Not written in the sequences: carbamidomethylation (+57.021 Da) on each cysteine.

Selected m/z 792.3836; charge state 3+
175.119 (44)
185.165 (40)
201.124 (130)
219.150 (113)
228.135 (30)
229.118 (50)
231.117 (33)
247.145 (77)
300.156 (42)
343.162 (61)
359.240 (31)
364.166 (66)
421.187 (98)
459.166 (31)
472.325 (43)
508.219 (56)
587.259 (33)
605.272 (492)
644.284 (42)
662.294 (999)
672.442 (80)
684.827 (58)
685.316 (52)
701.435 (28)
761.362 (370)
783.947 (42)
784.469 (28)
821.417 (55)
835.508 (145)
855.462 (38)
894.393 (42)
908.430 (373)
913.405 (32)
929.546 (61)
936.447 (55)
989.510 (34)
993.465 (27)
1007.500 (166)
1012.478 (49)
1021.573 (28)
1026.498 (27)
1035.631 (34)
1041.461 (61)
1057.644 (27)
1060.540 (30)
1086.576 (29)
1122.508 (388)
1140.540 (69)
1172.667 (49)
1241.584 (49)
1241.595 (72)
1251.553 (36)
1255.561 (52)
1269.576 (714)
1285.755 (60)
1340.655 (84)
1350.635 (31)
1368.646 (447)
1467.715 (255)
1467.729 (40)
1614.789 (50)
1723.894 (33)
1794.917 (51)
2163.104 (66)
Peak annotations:
364.17,y3 +CGK
421.19,y4 +G
508.22,y5 +S
605.27,y6 +P
662.29,y7 +G
761.36,y8 +V
908.43,y9 +F
1007.50,y10 +V
229.12,b2 +DI
343.16,b3 +N
821.42,b7
936.45,b8 +D
993.47,b9 +G
1122.51,b10 +E
1269.58,b11 +F
1368.65,b12 +V
684.83,b12^2
1467.72,b13 +V
1614.79,b14 +F
587.26,y6-H2O
644.28,y7-H2O
1350.64,b12-H2O
201.12,a2
1241.58,a11
1340.66,a12
219.15,int. FV-CO
228.14,int. IN
247.15,int. FV
459.17,int. PSGCG
Peptide call: DINLDIHDGEFVVFVGPSGCGK (confidence 99%)
Chemical formula: C105H159N27O34S | Calculated monoisotopic mass: 2374.1263 Da | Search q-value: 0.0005 | Measured neutral mass: 2374.129 Da

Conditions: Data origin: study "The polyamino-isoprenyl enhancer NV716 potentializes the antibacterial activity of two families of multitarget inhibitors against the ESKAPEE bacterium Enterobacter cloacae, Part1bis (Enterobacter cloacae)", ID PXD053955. The sample is from Enterobacter cloacae. The sample: strain: ATCC 23355; material: cell lysate; extract: streptavidin enrichment of click-labelled proteins. The digesting enzyme was trypsin. The peptides were measured on Q Exactive Plus. The software merged each recognised isotope cluster into one peak at charge 1.